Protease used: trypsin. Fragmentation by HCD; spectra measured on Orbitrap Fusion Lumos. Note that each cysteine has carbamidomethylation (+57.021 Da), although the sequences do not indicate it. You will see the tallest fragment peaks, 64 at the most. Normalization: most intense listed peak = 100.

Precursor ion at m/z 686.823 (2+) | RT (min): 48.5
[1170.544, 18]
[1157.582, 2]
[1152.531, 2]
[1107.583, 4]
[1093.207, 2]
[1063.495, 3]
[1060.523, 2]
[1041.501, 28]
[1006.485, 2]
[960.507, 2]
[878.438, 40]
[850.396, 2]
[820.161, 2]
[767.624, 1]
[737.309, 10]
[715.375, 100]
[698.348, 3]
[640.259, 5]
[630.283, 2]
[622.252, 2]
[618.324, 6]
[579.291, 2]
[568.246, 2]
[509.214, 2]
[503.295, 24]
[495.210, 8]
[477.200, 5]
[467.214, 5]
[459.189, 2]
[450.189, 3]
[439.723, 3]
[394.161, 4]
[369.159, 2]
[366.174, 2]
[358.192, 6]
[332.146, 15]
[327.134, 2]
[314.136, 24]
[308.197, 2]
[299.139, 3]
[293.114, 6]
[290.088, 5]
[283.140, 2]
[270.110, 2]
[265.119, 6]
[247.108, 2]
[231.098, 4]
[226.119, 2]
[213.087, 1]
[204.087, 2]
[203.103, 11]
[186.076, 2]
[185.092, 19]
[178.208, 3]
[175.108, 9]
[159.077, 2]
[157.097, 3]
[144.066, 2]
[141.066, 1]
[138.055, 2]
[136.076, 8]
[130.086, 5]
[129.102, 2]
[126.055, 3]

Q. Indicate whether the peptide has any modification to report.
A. None to report.

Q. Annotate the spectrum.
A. 715.375 [y7] | 878.438 [y8] | 1041.501 [y9] | 314.136 [b3-H2O] | 503.295 [y5] | 185.092 [b2-H2O] | 1170.544 [y10] | 332.146 [b3] | 203.103 [b2] | 737.309 [b6-H2O] | 175.108 [a2] | 136.076 [Y immonium] | 495.210 [b4] | 358.192 [y7++] | 293.114 [internal EY] | 265.119 [internal EY-CO] | 618.324 [y6] | 467.214 [a4] | 477.200 [b4-H2O] | 640.259 [b5-H2O] | 394.161 [internal TEY] | 231.098 [internal TE] | 439.723 [y8++] | 698.348 [y7-NH3] | 299.139 [internal YY-CO] | 1152.531 [y10-H2O] | 327.134 [internal YY] | 270.110 [internal PDG] | 213.087 [internal PD]

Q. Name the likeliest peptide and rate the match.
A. TTEYYPDGGLTR
Chance of being right: 99%
Could also be: none close

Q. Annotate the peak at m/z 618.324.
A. What appears at m/z 618.324 is y6, namely the last 6 residues (DGGLTR), charge 1+.

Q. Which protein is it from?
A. Apolipoprotein(a) (LPA, P14417), residues 655 to 666.

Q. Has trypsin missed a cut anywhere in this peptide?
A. No.